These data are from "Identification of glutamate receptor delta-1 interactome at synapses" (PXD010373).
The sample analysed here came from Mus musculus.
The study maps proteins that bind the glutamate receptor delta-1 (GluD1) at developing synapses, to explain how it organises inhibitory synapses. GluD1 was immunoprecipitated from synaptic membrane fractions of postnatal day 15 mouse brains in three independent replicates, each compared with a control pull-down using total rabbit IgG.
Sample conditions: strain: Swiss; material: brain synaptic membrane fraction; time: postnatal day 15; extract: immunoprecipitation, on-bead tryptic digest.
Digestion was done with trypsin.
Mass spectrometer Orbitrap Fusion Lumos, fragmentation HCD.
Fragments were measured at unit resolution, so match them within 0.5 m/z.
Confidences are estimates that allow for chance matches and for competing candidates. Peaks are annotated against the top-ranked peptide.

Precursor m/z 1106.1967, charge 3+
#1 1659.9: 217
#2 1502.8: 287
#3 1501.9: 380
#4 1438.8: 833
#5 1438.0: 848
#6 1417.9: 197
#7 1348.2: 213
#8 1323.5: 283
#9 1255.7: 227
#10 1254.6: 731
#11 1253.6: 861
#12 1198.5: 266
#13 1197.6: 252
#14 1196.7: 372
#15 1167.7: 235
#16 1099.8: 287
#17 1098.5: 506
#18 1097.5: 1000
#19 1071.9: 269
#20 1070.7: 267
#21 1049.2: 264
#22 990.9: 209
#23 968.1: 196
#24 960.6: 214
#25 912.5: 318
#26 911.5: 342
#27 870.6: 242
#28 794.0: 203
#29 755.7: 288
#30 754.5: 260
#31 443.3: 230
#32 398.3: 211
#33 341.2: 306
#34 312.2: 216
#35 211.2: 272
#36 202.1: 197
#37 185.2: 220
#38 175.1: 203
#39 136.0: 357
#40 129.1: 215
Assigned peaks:
- immonium Y, 136.0
- y1, 175.1
- b2-17, 185.2
- b2, 202.1
- y3-18, 341.2
- y4-18, 398.3
- b5, 443.3
- y9 or y17^2, 911.5
- y18^2, 968.1
- y11, 1097.5
- y11 isotope, 1098.5
- y12, 1196.7
- y12 isotope, 1197.6
- y13, 1253.6
- y13 isotope, 1254.6
- y27^2, 1438.0
- y29^2, 1501.9
Possible sequences:
1. NSLGAPSALDRGENLYYEIGVGEGTSYSGPSR (prob. 90%)
Molecular formula: C142H218N40O52
Theoretical neutral mass: 3315.5644 Da
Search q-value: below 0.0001
Source protein: Rho GTPase-activating protein 33 (Arhgap33, Q80YF9)
Position in protein: 1090-1121